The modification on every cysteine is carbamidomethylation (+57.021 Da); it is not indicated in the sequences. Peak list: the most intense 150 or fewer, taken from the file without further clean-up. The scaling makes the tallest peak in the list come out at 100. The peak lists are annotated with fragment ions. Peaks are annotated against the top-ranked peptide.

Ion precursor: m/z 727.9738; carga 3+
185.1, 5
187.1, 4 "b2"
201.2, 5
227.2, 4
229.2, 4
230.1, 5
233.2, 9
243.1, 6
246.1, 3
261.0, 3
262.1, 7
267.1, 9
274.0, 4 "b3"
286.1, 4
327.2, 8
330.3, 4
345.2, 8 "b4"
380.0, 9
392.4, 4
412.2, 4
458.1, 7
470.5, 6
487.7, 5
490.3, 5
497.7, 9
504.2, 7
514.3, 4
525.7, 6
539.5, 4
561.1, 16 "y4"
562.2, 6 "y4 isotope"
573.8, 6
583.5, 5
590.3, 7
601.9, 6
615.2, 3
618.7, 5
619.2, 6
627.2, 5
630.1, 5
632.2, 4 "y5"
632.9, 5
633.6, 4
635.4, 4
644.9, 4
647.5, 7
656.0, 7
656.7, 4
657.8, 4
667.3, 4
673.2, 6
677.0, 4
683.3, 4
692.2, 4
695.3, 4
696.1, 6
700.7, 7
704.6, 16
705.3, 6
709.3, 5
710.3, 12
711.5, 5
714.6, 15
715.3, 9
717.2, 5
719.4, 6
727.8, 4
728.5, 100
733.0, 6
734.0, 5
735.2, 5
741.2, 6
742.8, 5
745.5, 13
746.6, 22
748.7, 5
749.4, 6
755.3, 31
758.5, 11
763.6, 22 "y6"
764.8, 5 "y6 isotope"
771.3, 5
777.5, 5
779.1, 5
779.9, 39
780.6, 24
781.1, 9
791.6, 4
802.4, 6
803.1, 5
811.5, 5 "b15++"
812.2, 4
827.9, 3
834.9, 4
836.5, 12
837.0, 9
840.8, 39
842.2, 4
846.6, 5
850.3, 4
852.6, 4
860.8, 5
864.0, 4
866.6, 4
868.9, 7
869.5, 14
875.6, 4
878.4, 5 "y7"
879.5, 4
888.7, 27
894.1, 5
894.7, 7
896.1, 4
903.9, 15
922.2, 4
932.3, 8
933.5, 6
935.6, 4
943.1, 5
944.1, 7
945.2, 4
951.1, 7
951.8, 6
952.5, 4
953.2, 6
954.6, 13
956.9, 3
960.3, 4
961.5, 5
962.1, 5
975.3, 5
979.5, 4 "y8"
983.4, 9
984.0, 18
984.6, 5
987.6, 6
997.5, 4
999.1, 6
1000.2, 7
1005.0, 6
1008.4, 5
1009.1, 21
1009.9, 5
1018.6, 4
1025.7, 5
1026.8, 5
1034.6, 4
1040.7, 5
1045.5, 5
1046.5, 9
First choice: DASALLDPMECTDMAEEQR
Probability correct: 90%
Modified residues: only the fixed ones
Theoretical neutral mass: 2180.9024 Da
Bonds covered: 8 of 18
From protein: Mini-chromosome maintenance complex-binding protein (Mcmbp, Q8R3C0)
Taxon: Mus musculus

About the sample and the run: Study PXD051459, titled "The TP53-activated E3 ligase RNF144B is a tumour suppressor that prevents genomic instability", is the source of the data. The specimen is from Mus musculus. Proteolysis was carried out with trypsin. Instrument: Orbitrap Eclipse (fragmentation by HCD). The fragment scans are low resolution (about ±0.5 m/z).